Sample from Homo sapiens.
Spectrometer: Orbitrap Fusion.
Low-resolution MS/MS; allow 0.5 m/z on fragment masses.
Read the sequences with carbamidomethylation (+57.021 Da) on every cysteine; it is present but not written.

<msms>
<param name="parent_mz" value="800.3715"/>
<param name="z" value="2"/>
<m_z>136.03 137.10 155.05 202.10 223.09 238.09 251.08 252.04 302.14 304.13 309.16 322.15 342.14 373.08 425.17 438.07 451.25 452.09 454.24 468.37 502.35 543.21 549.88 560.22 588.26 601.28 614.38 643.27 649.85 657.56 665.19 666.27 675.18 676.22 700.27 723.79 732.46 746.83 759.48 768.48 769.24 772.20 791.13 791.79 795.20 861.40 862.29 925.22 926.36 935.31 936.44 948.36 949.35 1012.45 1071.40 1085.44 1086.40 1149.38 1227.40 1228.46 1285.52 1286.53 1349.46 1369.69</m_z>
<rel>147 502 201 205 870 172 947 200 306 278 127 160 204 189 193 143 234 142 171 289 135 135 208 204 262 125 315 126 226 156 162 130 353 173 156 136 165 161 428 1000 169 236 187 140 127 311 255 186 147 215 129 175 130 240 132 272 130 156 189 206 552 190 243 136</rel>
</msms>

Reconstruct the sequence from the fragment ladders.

The uncharged mass of the precursor at m/z 800.3715 (2+) is 1598.728 Da.

y-ion series, C-terminus onward, starting at 19.018 (water plus a proton):
y 155.05: +136.03 = a gap, left open
y 302.14: +147.09 = tentatively F, or M(+15.99)
y 373.08: +70.94 = A
y 502.35: +129.27 = E
y 665.19: +162.84 = Y
y 925.22: +260.03 = a gap that fits E + M, or F + L/I, or L/I + M(+15.99), or P + Y (order open)
y 1012.45: +87.23 = S
y 1149.38: +136.93 = H
y 1349.46: +200.08 = a gap that fits A + E, or L/I + S, or T + V (order open)
Last y ion to whole peptide (MH+): 250.28 = a gap that fits H + L/I, or S + Y (order open)

b ladder as read from the N-terminus, with a proton (1.007) as the base:
b2 251.08: +250.07 = a gap that fits H + L/I, or S + Y (order open)
b3 322.15: +71.07 = A
b4 451.25: +129.10 = E
b5 588.26: +137.01 = H
b6 675.18: +86.92 = S
b7 772.20: +97.02 = P
b8 935.31: +163.11 = Y
b10 1227.40: +292.09 = a gap that fits E + Y (order open)
MH+ minus water minus the last b ion: 354.33 = a gap, left open

These singly charged ions give only part of the sequence: (250.07 Da)AEHSPYYEA(147.09 Da)(136.03 Da).

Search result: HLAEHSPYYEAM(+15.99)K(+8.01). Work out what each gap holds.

250.07 = HL (calculated 250.143)
147.09 = M(+15.99) (calculated 147.035)
136.03 = K(+8.01) (calculated 136.109)
The whole peptide comes to 1598.728 Da, against 1598.728 measured.

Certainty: confident, 99%
Annotation:
y1 155.05
y2 302.14
y3 373.08
y4 502.35
y5 665.19
y7 925.22
y8 1012.45
y9 1149.38
y11 1349.46
b2 251.08
b3 322.15
b4 451.25
b5 588.26
b6 675.18
b7 772.20
b8 935.31
b8²⁺ 468.37
b9²⁺ 549.88
b10 1227.40
b10²⁺ 614.38
b11²⁺ 649.85
y1-H2O 137.10
b3-H2O 304.13
a2 223.09
a5 560.22
prec-H2O²⁺ 791.13
imm. Y 136.03
b6 M+1 676.22
b8 M+1 936.44